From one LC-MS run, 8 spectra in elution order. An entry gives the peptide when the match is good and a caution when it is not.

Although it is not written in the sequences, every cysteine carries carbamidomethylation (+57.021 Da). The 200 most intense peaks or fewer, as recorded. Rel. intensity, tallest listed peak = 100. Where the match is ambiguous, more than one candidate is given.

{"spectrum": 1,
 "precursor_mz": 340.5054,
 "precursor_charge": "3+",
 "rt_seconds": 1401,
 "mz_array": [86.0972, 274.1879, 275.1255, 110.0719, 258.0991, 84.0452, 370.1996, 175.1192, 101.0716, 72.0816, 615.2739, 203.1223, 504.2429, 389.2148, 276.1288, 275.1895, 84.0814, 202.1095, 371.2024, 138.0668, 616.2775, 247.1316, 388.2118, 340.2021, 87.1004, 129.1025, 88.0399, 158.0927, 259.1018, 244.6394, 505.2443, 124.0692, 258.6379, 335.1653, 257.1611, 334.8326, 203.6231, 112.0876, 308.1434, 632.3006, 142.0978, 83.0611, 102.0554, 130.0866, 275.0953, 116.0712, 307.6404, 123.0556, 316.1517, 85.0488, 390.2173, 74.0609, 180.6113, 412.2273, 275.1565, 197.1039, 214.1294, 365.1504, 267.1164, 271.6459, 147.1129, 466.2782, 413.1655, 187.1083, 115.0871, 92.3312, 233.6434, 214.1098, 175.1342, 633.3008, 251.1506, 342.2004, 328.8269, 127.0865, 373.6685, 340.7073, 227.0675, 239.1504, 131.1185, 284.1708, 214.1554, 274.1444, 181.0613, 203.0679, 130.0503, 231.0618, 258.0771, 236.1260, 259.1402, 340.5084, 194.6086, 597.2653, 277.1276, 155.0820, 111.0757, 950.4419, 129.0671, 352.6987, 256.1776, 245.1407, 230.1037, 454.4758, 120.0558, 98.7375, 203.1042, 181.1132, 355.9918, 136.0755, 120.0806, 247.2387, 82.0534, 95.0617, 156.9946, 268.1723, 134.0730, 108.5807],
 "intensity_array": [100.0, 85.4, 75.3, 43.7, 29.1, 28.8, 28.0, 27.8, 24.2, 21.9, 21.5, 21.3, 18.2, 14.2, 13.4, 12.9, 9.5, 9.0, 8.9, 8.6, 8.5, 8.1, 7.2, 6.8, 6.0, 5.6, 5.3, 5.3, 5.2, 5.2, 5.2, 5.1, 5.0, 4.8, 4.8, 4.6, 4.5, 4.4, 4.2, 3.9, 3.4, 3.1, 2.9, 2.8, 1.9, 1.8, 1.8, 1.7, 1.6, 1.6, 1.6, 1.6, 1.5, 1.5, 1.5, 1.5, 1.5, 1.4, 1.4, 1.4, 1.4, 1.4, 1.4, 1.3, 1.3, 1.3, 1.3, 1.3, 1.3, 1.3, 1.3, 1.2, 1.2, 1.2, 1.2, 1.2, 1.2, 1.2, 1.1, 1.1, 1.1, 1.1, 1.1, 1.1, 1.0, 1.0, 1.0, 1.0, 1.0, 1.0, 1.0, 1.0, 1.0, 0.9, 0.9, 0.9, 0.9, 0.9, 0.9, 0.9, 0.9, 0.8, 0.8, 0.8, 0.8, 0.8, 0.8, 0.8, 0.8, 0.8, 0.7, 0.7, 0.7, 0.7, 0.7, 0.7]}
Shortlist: {"HHLQDDVR": "99%"}
Precursor mass error: -0.1 ppm | Intensity explained: 76% | Bonds covered: 6 of 7 | Protein: Prostaglandin E synthase 2 (Ptges2, Q8BWM0)
Fragment matches:
imm. V 72.0816
imm. Q-17 84.0452
imm. Q-17 isotope 85.0488
imm. L/I 86.0972
imm. L/I isotope 87.1004
imm. D 88.0399
imm. Q 101.0716
imm. H 110.0719
imm. H isotope 111.0757
imm. R-17 112.0876
b2^2+ 138.0668
y1-17 158.0927
y1 175.1192
b3^2+ 194.6086
int DD-28 203.0679
int DD 231.0618
a2 247.1316
int HL 251.1506
y2-18 256.1776
y2-17 257.1611
b4^2+ 258.6379
b4^2+ isotope 259.1402
y2 274.1879
b2 275.1255
b2 isotope 276.1288
b5-17^2+ 307.6404
y5-17^2+ 308.1434
b5^2+ 316.1517
precursor-17^3+ 334.8326
precursor-17^3+ isotope 335.1653
precursor^3+ 340.5084
b6-17^2+ 365.1504
b3-18 370.1996
y3-18 371.2024
b6^2+ 373.6685
b3 388.2118
y3 389.2148
y3 isotope 390.2173
y4 504.2429
y4 isotope 505.2443
y5-17 615.2739
y5-17 isotope 616.2775
y5 632.3006
y5 isotope 633.3008

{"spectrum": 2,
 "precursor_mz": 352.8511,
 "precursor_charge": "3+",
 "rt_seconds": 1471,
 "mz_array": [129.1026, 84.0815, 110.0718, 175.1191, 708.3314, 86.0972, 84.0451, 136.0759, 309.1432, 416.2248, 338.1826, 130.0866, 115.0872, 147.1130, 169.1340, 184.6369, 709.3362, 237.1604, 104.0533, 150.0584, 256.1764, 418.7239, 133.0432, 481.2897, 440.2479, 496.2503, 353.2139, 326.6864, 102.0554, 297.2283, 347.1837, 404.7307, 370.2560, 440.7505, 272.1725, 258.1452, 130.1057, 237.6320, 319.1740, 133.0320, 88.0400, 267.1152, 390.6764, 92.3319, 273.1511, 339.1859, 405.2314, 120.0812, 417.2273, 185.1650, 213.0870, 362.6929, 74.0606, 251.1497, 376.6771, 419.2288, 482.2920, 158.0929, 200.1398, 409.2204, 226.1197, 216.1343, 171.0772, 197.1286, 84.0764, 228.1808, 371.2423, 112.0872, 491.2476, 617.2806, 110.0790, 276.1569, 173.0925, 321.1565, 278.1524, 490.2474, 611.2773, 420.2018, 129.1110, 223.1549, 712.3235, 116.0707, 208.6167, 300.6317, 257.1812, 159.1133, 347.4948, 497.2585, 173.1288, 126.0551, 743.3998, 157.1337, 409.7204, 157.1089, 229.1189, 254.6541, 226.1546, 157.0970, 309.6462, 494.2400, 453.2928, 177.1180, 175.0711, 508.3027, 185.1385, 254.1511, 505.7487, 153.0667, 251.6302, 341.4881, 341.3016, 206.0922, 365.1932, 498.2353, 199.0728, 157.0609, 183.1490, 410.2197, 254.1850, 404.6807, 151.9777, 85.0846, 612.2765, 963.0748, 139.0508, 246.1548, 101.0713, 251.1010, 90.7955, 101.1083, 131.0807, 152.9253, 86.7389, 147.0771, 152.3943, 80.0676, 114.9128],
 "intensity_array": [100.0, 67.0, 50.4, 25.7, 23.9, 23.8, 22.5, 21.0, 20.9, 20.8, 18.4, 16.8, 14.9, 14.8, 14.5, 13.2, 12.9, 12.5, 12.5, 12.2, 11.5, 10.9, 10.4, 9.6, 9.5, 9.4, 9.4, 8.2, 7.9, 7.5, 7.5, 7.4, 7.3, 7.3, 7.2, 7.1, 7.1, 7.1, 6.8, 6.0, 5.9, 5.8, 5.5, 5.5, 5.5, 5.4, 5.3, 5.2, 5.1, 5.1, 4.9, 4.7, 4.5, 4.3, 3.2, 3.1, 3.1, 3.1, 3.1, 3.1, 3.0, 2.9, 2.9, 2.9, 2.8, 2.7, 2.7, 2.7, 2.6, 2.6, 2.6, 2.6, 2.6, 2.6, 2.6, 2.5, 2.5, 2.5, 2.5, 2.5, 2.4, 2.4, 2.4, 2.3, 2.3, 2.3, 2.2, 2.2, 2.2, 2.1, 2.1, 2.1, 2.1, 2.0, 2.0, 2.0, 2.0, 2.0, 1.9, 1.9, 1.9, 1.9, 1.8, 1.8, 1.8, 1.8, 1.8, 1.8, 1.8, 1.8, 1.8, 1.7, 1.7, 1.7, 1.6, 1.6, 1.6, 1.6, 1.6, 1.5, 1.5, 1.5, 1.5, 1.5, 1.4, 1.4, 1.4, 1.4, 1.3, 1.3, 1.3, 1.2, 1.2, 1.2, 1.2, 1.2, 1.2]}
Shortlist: {"RVPQCPSGR": "90%"}
Precursor mass error: +1.9 ppm | Intensity explained: 15% | Bonds covered: 6 of 8
Fragment matches:
imm. Q-17 84.0451
imm. Q 101.0713
imm. R-17 112.0872
b2-17^2+ 120.0812
a1 129.1110
imm. C(cam) 133.0432
y1-18 157.1089
y1-17 158.0929
y1 175.1191
b3^2+ 177.1180
y4^2+ 208.6167
a2 228.1808
b2 256.1764
b2 isotope 257.1812
y3 319.1740
y4 416.2248
y4 isotope 417.2273
a4 453.2928
b4 481.2897
b4 isotope 482.2920

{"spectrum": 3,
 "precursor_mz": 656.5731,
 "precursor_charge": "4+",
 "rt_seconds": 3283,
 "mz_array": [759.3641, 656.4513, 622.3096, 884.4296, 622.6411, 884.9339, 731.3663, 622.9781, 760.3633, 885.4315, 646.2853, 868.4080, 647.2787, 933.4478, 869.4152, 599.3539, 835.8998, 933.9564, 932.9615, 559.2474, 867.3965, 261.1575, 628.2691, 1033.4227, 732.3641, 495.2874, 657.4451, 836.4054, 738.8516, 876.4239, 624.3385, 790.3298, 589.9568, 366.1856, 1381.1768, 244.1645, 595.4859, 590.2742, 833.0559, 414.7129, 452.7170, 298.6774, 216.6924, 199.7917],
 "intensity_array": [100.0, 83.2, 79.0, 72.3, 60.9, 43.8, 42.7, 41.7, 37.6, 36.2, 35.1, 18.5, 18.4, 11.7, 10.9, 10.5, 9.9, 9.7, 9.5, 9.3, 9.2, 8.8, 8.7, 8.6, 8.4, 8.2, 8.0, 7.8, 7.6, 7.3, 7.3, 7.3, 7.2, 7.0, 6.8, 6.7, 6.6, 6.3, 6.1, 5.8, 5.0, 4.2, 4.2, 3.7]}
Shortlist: {"TGREDSLPPEEAREPSGESPIQNK": "90%"}
Precursor mass error: +4.2 ppm | Intensity explained: 71% | Bonds covered: 8 of 23 | Protein: Erlin-1 (Erlin1, Q91X78)
Fragment matches:
y2 261.1575
b5 559.2474
y16^3+ 589.9568
y5 599.3539
y17^3+ 622.3096
y17^3+ isotope 622.6411
y17^3+ 2nd isotope 622.9781
b6-18 628.2691
b6 646.2853
a7 731.3663
a7 isotope 732.3641
b7 759.3641
b7 isotope 760.3633
y15^2+ 835.8998
y15^2+ isotope 836.4054
b16-18^2+ 867.3965
b16^2+ 876.4239
y16^2+ 884.4296
y16^2+ isotope 884.9339
y16^2+ 2nd isotope 885.4315
y17^2+ 932.9615

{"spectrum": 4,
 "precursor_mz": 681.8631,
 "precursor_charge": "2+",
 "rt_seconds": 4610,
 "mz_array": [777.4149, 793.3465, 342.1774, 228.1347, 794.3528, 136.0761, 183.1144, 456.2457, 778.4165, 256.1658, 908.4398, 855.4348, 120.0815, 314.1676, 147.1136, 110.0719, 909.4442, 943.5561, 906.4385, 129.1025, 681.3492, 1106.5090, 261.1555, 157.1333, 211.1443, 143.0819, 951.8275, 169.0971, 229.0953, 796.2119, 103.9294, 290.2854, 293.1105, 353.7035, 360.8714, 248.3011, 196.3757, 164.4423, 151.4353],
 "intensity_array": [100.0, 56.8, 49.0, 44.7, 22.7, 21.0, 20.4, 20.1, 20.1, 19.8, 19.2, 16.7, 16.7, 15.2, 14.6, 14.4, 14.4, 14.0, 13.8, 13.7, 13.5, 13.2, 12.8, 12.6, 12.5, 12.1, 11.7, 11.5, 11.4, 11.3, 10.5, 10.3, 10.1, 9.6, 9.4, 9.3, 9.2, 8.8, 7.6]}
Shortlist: {"INNLMPAYEVAK": "90%"}
Precursor mass error: +7.6 ppm | Intensity explained: 36% | Bonds covered: 4 of 11 | Protein: Ceramide glucosyltransferase (Ugcg, O88693)
Fragment matches:
y1-18 129.1025
imm. Y 136.0761
y1 147.1136
b2 228.1347
b3 342.1774
y7 777.4149
y7 isotope 778.4165

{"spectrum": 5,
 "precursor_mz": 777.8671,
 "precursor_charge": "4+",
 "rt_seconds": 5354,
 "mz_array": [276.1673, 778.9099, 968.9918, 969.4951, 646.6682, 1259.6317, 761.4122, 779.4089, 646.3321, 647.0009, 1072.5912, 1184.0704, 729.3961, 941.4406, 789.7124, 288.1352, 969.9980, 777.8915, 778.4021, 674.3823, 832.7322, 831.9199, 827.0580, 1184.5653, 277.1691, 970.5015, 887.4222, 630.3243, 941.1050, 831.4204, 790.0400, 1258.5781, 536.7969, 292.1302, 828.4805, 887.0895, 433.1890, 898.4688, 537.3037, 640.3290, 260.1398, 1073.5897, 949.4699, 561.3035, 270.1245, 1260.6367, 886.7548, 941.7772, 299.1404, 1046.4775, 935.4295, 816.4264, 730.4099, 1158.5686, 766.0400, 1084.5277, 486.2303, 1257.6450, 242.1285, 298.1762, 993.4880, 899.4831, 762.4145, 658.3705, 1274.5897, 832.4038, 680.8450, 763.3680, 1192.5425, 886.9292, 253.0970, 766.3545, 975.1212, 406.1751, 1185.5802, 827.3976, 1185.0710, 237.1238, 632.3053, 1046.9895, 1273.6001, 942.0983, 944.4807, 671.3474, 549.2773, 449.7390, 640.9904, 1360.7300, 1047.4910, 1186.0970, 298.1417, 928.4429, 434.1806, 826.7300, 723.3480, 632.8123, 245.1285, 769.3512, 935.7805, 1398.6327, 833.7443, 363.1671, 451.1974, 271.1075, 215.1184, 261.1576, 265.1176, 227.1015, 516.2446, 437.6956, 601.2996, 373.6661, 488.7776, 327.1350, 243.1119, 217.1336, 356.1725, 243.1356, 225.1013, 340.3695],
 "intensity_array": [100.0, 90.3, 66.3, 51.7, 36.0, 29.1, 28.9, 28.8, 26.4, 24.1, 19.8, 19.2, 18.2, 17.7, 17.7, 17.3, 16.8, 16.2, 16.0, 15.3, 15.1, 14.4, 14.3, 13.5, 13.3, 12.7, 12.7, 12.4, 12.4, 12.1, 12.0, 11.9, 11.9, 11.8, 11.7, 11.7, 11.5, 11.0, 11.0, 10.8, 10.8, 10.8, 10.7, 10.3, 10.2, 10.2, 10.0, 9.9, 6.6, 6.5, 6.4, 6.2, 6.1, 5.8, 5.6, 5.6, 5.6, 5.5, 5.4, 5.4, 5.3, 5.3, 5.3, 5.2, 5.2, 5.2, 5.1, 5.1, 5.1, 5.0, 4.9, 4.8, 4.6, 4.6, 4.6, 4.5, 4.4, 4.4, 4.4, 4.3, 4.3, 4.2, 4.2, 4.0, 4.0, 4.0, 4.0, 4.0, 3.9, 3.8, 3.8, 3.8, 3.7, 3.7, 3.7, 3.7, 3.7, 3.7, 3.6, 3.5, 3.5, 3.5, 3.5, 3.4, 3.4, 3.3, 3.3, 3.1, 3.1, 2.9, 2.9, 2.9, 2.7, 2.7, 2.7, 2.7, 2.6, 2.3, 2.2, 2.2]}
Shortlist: {"WTYYQAEDDPGREQTGLEAHSLGLDTR": "90%"}
Precursor mass error: +5.5 ppm | Intensity explained: 52% | Bonds covered: 11 of 26 | Protein: Lanosterol synthase (Lss, Q8BLN5)
Fragment matches:
int TY-28 237.1238
int LE 243.1356
a2 260.1398
int TY 265.1176
b2-18 270.1245
y2 276.1673
y2 isotope 277.1691
b2 288.1352
int YQ 292.1302
int YY-28 299.1404
int YY 327.1350
int YQA 363.1671
b3-18 433.1890
y8^2+ 449.7390
b3 451.1974
y5 561.3035
y18^3+ 646.3321
y18^3+ isotope 646.6682
y18^3+ 2nd isotope 647.0009
y6 674.3823
y7 761.4122
y7 isotope 762.4145
y21^3+ 766.0400
y22^3+ 789.7124
y22^3+ isotope 790.0400
y23^3+ 832.4038
y24^3+ 886.7548
y24^3+ isotope 887.0895
y24^3+ 2nd isotope 887.4222
y8 898.4688
y25^3+ 941.1050
y25^3+ isotope 941.4406
y25^3+ 2nd isotope 941.7772
y18^2+ 968.9918
y18^2+ isotope 969.4951
y18^2+ 2nd isotope 969.9980
y18^2+ 3rd isotope 970.5015
y22^2+ 1184.0704
y22^2+ isotope 1184.5653
y22^2+ 2nd isotope 1185.0710
y22^2+ 3rd isotope 1185.5802
b22^2+ 1274.5897

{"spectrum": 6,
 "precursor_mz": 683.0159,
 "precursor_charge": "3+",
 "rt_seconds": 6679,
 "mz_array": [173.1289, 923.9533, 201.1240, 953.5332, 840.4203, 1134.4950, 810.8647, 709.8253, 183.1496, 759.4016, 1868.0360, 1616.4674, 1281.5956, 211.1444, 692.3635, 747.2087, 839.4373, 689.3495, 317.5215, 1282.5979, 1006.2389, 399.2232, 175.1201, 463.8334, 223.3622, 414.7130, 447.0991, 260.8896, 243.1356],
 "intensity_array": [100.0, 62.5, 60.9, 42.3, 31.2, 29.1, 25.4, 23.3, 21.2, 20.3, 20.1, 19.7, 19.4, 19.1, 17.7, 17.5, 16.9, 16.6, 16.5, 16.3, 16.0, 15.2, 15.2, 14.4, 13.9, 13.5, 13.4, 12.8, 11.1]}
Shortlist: {"TVLLTTHFMDEADLLGDR": "90%"}
Precursor mass error: +8.1 ppm | Intensity explained: 54% | Bonds covered: 7 of 17
Fragment matches:
a2 173.1289
y1 175.1201
b2 201.1240
int DLLG 399.2232
y12^2+ 709.8253
y7 759.4016
y14^2+ 810.8647
y16^2+ 923.9533
y10 1134.4950
y11 1281.5956
y11 isotope 1282.5979

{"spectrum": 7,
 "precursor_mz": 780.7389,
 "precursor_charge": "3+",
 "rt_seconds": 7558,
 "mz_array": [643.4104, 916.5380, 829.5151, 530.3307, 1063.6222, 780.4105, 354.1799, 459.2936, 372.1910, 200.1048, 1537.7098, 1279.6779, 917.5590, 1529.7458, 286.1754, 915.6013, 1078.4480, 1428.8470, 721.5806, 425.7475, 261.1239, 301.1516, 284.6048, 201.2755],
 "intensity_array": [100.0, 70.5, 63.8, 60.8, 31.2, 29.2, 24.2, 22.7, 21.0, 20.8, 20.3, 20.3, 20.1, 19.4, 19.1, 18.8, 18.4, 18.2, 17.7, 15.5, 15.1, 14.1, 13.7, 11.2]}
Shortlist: {"AQTALPYAMNSEFSSVLAAQLK": "90%"}
Precursor mass error: +5.0 ppm | Intensity explained: 70% | Bonds covered: 10 of 21 | Protein: Vesicle-associated membrane protein 7 (Vamp7, P70280)
Fragment matches:
b2 200.1048
int PY 261.1239
int TAL 286.1754
b3 301.1516
b4-18 354.1799
b4 372.1910
y4 459.2936
y5 530.3307
y6 643.4104
y8 829.5151
y9 916.5380
y10 1063.6222
y12 1279.6779

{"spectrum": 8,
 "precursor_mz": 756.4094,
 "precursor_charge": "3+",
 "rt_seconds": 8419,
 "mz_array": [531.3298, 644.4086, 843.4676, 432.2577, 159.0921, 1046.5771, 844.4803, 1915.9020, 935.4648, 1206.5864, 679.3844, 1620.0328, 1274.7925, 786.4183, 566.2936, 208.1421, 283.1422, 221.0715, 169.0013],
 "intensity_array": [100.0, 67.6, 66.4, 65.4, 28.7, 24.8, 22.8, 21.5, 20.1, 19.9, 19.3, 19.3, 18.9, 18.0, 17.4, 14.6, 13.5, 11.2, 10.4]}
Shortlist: {"EGLGGGLIGPQELDTWLVGTVR": "60%"}
Fragment matches:
imm. W 159.0921
int GPQ 283.1422
y4 432.2577
y5 531.3298
b7-18 566.2936
y6 644.4086
b8-18 679.3844
y9 1046.5771

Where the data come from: Sample source (organism): Mus musculus. The peptides come from proteins digested with trypsin. The mass spectrometer used was Q Exactive, with HCD as the fragmentation method.